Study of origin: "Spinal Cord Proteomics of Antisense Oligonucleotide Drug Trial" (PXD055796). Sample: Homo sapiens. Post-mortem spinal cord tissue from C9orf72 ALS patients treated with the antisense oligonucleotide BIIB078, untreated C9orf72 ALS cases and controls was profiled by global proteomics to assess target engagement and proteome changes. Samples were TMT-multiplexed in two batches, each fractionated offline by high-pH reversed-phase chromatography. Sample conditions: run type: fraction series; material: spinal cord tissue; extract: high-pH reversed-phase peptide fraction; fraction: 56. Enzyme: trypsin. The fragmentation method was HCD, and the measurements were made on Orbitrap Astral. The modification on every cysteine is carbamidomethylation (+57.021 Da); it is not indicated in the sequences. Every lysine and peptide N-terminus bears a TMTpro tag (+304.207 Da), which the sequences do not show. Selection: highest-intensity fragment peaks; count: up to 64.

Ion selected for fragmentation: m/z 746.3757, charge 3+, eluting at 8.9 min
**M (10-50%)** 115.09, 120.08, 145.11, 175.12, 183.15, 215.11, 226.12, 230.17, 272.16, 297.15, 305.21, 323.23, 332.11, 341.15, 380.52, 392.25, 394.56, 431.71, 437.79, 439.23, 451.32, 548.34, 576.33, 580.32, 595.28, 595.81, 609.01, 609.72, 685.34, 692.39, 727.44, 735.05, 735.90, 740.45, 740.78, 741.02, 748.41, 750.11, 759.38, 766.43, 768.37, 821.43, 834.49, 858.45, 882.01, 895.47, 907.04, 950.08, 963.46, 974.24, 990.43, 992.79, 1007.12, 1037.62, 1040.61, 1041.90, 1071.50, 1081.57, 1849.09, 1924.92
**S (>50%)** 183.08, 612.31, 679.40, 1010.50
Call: GSVGSEPQAFDVFPENPR
Confidence in the match: high
Calculated monoisotopic mass: 2236.1085 Da; Matched intensity: 19%; Backbone bonds with an ion: 7 of 17; From protein: Proline-rich transmembrane protein 3 (PRRT3, Q5FWE3)
Peak annotations: 612.31: y(5), 858.45: y(7), 821.43: b(6), 692.39: b(5), 759.38: y(6), 175.12: y(1), 120.08: immonium F, 305.21: whole tag, 595.28: y(5)-NH3, 548.34: b(3)